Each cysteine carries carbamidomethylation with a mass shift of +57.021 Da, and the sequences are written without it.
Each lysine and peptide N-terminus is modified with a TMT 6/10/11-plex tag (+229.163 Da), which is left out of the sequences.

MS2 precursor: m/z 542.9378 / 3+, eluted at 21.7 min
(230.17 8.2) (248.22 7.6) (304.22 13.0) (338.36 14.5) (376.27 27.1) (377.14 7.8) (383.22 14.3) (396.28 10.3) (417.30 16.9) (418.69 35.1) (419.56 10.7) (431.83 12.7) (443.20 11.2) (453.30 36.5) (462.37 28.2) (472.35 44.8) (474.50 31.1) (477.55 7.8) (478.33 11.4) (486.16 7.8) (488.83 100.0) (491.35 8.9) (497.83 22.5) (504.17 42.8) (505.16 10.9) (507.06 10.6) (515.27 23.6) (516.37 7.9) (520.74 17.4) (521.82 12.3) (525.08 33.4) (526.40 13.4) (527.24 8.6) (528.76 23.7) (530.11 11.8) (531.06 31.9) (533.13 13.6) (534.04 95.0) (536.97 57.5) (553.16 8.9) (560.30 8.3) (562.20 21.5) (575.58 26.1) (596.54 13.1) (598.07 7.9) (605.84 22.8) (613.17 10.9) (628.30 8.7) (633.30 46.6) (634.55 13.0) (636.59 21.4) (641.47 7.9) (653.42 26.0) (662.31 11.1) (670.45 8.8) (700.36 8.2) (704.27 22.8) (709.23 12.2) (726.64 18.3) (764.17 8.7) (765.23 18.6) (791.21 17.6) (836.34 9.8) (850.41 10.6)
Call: FMGAEASAESIER
Confidence: confident, 99%
Alternative assignments: -
Mods: only the fixed ones
Formula: C66[13C]4H112N17[15N]O24S
Monoisotopic mass: 1625.7922 Da
Precursor mass error: -0.4 ppm
Explained intensity: 44%
Protein: Amino acid transporter heavy chain SLC3A1 (Slc3a1, Q91WV7)
Position in protein: 379-391
Measured neutral mass: 1625.792 Da
Residues the ladder does not order: F1-M2, G3-E5, E12-R13
Identified fragments: 304.22 = y2 | 417.30 = y3 | 504.17 = y4 | 633.30 = y5 | 704.27 = y6 | 791.21 = y7 | 396.28 = y7²⁺ | 431.83 = y8²⁺ | 560.30 = y11²⁺ | 765.23 = b5 | 836.34 = b6 | 418.69 = b6²⁺ | 462.37 = b7²⁺ | 497.83 = b8²⁺ | 562.20 = b9²⁺ | 605.84 = b10²⁺ | 662.31 = b11²⁺ | 486.16 = y4-H2O | 453.30 = b7-H2O²⁺ | 488.83 = b8-H2O²⁺ | 536.97 = precursor-H2O³⁺ | 505.16 = y4 13C

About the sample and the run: The specimen is from Mus musculus. The peptides result from digestion with trypsin. Fragmentation by CID; spectra measured on Orbitrap Fusion Lumos. Fragment m/z values are accurate only to about 0.5.